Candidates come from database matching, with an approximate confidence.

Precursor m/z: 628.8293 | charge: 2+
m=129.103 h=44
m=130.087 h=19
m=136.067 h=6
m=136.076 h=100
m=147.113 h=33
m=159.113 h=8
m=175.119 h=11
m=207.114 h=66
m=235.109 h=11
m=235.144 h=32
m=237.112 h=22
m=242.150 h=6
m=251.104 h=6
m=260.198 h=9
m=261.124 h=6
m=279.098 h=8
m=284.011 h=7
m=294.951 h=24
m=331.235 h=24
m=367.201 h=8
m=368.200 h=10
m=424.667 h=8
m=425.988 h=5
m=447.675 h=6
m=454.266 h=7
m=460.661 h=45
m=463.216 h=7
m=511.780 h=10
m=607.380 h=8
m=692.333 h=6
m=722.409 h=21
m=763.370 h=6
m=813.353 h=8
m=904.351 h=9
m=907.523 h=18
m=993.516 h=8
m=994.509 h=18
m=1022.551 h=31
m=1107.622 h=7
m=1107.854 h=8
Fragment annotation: y1 = 147.113, y2 = 260.198, y3 = 331.235, y5 = 607.380, y6 = 722.409, y8 = 907.523, y8++ = 454.266, y9 = 1022.551, y9++ = 511.780, b2 = 235.109, b7 = 813.353, y1-H2O = 129.103, y1-NH3 = 130.087, a2 = 207.114, internal YD-CO = 251.104, internal YD = 279.098, internal DYIA = 463.216, Y immonium = 136.076
Sequence: AYDGKDYIALK - 99%
Modifications: none
Monoisotopic mass: 1255.6449 Da
Mass error: -0.6 ppm
Matched intensity: 62%
Bonds covered: 8 of 10
Residues whose order the peaks leave open: A1-Y2, G4-K5

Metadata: Sample source (organism): Homo sapiens. Peptides were fragmented with HCD.